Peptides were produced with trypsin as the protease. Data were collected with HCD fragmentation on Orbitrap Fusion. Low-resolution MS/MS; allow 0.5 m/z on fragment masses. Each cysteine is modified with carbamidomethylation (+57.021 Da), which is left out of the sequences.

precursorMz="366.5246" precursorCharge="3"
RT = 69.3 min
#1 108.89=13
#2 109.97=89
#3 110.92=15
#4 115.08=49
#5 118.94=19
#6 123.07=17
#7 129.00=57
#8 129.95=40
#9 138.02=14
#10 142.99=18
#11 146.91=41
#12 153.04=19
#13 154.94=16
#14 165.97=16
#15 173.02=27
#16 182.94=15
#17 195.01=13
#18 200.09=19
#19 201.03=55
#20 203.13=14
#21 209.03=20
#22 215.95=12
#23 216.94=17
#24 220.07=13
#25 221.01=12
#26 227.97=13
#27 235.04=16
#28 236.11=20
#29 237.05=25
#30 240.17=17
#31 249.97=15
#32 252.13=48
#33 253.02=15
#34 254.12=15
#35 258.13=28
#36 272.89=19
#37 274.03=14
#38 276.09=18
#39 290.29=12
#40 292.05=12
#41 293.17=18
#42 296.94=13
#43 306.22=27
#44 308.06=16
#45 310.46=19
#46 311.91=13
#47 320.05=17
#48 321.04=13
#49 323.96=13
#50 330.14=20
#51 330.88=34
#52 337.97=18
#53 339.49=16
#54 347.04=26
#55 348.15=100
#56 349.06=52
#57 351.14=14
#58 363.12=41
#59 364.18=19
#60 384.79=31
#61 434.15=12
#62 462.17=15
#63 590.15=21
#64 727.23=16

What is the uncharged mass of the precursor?
1096.552 Da, the result of (m/z minus 1.00728) times 3.

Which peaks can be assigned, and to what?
[(109.97, "imm(H)"), (129.00, "y1-18"), (115.08, "a2"), (146.91, "y1"), (363.12, "y3"), (590.15, "y5"), (142.99, "b2"), (276.09, "y2"), (727.23, "y6")]

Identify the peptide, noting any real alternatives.
AAEVHNLSEK [99%]

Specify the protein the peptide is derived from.
Transcription factor SPATULA (SPT, Q9FUA4), residues 198 to 207 (shared; other genes: 3).

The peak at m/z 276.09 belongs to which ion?
m/z 276.09 represents y2, namely the last 2 residues (EK), charge 1+.